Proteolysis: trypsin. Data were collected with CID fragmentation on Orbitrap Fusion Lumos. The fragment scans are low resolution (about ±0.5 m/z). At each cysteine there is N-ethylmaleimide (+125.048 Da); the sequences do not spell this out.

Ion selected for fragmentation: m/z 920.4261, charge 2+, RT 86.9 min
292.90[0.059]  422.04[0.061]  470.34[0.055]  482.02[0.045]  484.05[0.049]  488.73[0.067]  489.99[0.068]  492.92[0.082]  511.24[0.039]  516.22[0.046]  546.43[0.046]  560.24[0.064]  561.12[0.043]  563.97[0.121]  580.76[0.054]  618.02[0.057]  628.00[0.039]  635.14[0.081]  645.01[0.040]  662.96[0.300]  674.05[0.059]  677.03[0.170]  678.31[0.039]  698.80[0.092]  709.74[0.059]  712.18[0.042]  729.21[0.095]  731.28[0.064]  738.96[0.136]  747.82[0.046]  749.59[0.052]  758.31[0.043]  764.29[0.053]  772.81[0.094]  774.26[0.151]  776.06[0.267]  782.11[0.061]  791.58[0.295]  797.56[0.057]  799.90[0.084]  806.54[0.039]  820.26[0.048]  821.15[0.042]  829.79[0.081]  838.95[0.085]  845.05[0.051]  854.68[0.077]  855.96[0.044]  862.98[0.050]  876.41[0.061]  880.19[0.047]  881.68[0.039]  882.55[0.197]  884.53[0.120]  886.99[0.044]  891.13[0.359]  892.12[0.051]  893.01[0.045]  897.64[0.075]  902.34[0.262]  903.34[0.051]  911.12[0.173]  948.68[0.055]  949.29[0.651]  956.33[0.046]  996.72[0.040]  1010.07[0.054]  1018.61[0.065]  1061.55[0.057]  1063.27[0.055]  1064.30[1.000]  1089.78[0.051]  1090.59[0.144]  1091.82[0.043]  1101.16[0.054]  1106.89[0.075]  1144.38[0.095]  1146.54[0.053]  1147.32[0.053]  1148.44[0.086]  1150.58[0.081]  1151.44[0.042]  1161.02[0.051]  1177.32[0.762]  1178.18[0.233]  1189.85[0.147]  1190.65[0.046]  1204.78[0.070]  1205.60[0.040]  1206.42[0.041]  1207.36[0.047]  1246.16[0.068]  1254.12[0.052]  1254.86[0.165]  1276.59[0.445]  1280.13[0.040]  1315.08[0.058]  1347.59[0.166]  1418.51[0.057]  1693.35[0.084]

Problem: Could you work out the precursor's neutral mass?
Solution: 1838.838 Da, calculated as (m/z − 1.00728) × 2.

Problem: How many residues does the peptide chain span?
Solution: Its length is 15 residues.

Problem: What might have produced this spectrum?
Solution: YEEAAVLDPICNSYK
Assignment confidence: 0.99
Also possible: none close

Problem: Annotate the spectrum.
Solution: 422.04 (b3), 492.92 (b4), 563.97 (b5), 635.14 (a6), 645.01 (b6-H2O), 662.96 (b6), 709.74 (y12++), 738.96 (y5), 774.26 (y13++), 776.06 (b7), 829.79 (y14-H2O++), 838.95 (y14++), 891.13 (b8), 892.12 (b8 iso1), 911.12 (precursor-H2O++), 949.29 (y7), 1064.30 (y8), 1177.32 (y9), 1178.18 (y9 iso1), 1276.59 (y10), 1347.59 (y11), 1418.51 (y12), 1693.35 (b14)

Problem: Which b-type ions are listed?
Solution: b3, b4, b5, b6, b7, b8 and b14.

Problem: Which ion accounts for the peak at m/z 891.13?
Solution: m/z 891.13: b8, the first 8 residues (YEEAAVLD), charge 1+.

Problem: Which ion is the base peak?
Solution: The ion observed at m/z 1064.30 is y8. It represents the last 8 residues (DPICNSYK), charge 1+.